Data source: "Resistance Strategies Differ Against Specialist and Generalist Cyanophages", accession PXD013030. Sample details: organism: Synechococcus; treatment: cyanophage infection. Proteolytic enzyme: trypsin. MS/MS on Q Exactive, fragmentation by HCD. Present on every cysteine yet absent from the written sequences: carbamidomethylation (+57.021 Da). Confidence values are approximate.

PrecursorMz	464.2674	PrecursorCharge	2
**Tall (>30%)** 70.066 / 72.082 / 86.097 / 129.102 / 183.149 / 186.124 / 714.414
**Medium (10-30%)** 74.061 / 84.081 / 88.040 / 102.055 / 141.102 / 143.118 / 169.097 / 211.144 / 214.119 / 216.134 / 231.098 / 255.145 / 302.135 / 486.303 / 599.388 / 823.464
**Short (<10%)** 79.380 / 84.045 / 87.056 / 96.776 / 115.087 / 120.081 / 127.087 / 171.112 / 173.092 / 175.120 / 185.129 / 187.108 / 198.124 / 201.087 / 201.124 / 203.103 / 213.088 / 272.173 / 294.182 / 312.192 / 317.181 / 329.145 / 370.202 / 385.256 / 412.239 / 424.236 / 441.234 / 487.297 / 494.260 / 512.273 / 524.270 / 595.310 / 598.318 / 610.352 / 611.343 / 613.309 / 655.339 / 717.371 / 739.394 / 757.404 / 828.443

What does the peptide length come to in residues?
Residue count: 8.

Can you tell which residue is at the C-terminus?
Arginine, R.

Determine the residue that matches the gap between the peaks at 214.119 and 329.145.
Delta = 115.026; match: aspartate (D) (residue mass 115.027).

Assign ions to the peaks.
175.120 [y1 +R] | 272.173 [y2 +P] | 385.256 [y3 +I] | 486.303 [y4 +T] | 599.388 [y5 +L] | 714.414 [y6 +D] | 214.119 [b2 +NV] | 329.145 [b3 +D] | 255.145 [y2-17] | 87.056 [a1] | 186.124 [a2] | 183.149 [internal-IP-28] | 211.144 [internal-IP] | 294.182 [internal-TIP-18] | 312.192 [internal-TIP] | 70.066 [imm(P)] | 72.082 [imm(V)] | 74.061 [imm(T)] | 86.097 [imm(L/I)] | 88.040 [imm(D)]

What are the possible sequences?
NVDLTIPR 0.99